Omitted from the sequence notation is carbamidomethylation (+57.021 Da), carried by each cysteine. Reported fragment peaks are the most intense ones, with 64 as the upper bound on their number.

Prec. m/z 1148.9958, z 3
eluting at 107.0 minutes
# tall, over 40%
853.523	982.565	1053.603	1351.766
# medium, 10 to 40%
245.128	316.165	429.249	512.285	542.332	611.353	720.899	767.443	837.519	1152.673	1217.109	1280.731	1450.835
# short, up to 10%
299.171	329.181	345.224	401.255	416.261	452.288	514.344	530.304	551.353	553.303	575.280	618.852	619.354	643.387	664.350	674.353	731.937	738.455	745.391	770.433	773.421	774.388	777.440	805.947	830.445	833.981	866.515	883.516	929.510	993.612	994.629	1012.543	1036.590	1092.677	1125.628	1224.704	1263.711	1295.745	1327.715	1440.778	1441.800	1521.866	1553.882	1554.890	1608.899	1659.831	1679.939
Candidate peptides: {"ILPFAPVVGVVSTCLLVASAVAQVAEPILNAGLR": "99%"}
Mods: only the fixed ones; Calculated monoisotopic mass: 3443.9578 Da; Precursor mass error: +2.2 ppm; Intensity explained: 74%; Cleavages seen: 21 of 33; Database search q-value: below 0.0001; Protein: Bile acid:sodium symporter family protein (PTTT1_LOCUS54891, A0A8J9XAR6); Measured neutral mass: 3443.966 Da
Identified fragments: int PF at 245.13, int VAQ at 299.17, int PFA at 316.17, int VASA at 329.18, y3 at 345.22, y4 at 416.26, int LPFA at 429.25, int PVVGV at 452.29, int PFAPV at 512.29, y5 at 530.30, b5 at 542.33, int PVVGVV at 551.35, int PFAPVV at 611.35, y6 at 643.39, b7 at 738.46, b8 at 837.52, y8 at 853.52, y9 at 982.57, b10 at 993.61, y10 at 1053.60, b11 at 1092.68, y11 at 1152.67, y12-NH3 at 1263.71, y12 at 1280.73, y13 at 1351.77, b14 at 1440.78, y14 at 1450.84, y15 at 1521.87, b15 at 1553.88, b15 13C at 1554.89, y16 at 1608.90, y17 at 1679.94

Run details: Species of origin: Phaeodactylum tricornutum. Sample conditions: material: cells. Enzyme: trypsin. Instrument = Q Exactive Plus.